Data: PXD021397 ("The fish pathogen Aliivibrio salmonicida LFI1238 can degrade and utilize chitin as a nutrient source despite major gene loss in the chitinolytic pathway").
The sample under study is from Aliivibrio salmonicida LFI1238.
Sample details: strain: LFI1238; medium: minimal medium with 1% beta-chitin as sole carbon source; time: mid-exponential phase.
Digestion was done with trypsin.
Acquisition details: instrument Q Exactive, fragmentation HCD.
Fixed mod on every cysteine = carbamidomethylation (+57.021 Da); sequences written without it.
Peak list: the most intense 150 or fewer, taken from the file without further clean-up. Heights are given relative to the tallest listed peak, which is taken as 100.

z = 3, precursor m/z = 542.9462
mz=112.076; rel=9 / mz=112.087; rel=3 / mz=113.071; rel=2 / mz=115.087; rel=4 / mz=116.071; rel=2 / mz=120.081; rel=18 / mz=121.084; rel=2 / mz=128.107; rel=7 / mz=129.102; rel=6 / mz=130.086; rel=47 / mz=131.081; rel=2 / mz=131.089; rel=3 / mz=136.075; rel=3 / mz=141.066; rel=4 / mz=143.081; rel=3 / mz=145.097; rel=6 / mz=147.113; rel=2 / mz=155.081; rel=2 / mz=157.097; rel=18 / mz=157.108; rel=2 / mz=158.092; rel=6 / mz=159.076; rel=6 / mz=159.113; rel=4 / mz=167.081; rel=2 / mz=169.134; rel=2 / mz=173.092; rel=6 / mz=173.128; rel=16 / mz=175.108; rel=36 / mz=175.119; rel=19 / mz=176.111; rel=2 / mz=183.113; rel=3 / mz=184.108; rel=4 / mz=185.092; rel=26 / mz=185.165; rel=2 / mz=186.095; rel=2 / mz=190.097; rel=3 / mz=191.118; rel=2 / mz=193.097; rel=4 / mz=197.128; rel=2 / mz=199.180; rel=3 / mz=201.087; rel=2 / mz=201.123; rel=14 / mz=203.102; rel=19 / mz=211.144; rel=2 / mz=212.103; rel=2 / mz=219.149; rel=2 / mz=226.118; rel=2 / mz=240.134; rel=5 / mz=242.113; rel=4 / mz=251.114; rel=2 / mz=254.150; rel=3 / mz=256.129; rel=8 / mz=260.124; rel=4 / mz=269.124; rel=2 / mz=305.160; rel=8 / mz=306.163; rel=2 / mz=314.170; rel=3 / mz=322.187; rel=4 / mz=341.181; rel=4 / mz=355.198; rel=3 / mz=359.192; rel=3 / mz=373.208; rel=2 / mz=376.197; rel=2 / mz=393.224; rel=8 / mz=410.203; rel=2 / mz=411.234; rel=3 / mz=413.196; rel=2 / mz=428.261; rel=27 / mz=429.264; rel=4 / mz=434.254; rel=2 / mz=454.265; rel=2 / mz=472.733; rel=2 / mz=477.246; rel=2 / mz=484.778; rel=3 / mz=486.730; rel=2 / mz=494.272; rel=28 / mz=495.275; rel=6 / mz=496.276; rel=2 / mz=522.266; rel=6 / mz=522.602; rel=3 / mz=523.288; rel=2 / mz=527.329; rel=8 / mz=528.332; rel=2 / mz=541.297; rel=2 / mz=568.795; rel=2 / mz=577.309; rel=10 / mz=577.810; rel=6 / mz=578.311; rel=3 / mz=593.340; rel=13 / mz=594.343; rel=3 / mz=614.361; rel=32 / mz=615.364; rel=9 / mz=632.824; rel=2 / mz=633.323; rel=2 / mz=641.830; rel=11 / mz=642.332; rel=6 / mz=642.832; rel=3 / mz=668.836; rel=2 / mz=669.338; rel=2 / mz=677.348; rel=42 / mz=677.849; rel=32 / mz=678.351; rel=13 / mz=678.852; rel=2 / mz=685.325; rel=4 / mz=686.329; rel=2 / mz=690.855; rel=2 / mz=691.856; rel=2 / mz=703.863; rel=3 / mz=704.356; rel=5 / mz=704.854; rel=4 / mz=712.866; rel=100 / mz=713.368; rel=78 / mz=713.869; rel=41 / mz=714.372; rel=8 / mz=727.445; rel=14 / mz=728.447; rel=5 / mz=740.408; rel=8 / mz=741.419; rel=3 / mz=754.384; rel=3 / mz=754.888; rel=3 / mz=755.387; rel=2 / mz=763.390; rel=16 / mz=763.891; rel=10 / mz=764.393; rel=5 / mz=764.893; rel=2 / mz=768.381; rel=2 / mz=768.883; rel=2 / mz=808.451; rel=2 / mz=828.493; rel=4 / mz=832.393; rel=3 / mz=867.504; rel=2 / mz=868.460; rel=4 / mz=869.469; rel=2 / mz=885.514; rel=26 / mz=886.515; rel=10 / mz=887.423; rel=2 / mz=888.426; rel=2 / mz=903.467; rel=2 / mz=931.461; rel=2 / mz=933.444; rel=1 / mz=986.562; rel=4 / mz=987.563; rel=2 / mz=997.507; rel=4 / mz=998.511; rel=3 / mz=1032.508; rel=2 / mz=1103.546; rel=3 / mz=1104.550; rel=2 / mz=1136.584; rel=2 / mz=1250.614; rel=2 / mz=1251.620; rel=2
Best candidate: TTAAEREQFVTAFR
Est. probability: 0.99
Calculated mass: 1625.8162 Da; Mass error: +0.4 ppm; Matched intensity: 65%; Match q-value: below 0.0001; Neutral mass: 1625.817 Da; Stretches of unproven order: none
Peak identities:
y1: 175.119
y2: 322.187
y3: 393.224
y4: 494.272
y5: 593.340
y6: 740.408
y7: 868.460
y8: 997.507
y9++: 577.309
y10++: 641.830
y11++: 677.348
y12++: 712.866
y13++: 763.390
b2: 203.102
b8: 887.423
y1-H2O: 157.108
y1-NH3: 158.092
y2-NH3: 305.160
y3-NH3: 376.197
y4-NH3: 477.246
y9-NH3: 1136.584
y9-NH3++: 568.795
y10-H2O++: 632.824
y10-NH3++: 633.323
y11-NH3++: 668.836
y12-H2O++: 703.863
y12-NH3++: 704.356
y13-H2O++: 754.384
b2-H2O: 185.092
b3-H2O: 256.129
a2: 175.108
internal-AA-CO: 115.087
internal-AA: 143.081
internal-TA-CO: 145.097
internal-TA-H2O: 155.081
internal-TA: 173.092
internal-VT-CO: 173.128
internal-VT-H2O: 183.113
internal-AE: 201.087
internal-VT: 201.123
imm. R-NH3: 112.087
imm. F: 120.081
imm. F iso1: 121.084
a2 iso1: 176.111
b2-H2O iso1: 186.095
y2-NH3 iso1: 306.163
y4 iso1: 495.275
y4 iso2: 496.276
y9++ iso1: 577.810
y9++ iso2: 578.311
y5 iso1: 594.343
y10++ iso1: 642.332
y10++ iso2: 642.832
y11-NH3++ iso1: 669.338
y11++ iso1: 677.849
y11++ iso2: 678.351
y11++ iso3: 678.852
y12-NH3++ iso1: 704.854
y12++ iso1: 713.368
y12++ iso2: 713.869
y12++ iso3: 714.372
y13-H2O++ iso1: 754.888
y13-H2O++ iso2: 755.387
y13++ iso1: 763.891
y13++ iso2: 764.393
y13++ iso3: 764.893
y7 iso1: 869.469
b8 iso1: 888.426
y8 iso1: 998.511